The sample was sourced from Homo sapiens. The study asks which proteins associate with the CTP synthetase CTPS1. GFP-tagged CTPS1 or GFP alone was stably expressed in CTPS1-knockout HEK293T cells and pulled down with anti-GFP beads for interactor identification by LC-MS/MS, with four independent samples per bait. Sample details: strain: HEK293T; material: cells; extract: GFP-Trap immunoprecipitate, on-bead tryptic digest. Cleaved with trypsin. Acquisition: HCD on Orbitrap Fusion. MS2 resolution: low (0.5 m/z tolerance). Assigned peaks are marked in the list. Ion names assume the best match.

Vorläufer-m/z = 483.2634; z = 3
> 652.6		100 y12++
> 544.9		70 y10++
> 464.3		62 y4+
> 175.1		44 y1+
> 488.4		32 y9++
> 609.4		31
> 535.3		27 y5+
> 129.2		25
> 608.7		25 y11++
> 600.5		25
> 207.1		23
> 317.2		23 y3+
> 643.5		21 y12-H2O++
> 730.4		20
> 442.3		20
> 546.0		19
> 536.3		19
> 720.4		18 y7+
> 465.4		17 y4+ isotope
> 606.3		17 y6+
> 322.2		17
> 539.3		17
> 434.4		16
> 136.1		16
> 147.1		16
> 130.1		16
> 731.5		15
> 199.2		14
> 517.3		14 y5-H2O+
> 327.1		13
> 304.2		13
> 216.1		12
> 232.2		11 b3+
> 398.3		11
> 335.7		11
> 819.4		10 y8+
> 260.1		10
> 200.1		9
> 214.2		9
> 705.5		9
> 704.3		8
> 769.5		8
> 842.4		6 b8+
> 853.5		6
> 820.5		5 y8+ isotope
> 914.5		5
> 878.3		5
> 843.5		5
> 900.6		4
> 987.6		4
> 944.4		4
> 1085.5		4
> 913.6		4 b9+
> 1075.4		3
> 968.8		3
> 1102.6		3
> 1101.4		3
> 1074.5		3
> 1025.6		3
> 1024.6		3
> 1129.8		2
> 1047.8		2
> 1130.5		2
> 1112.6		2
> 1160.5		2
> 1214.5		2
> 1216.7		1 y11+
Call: GSSQLRVNAAFAAR
Assignment confidence: 0.99
Alternatives: nothing close
Modifications: none
Formula: C61H102N22O19
Precursor mass error: -0.5 ppm
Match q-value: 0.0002
Source protein: Protein KRI1 homolog (KRI1, Q8N9T8)
Residues: 6-19
Protein's organism: Homo sapiens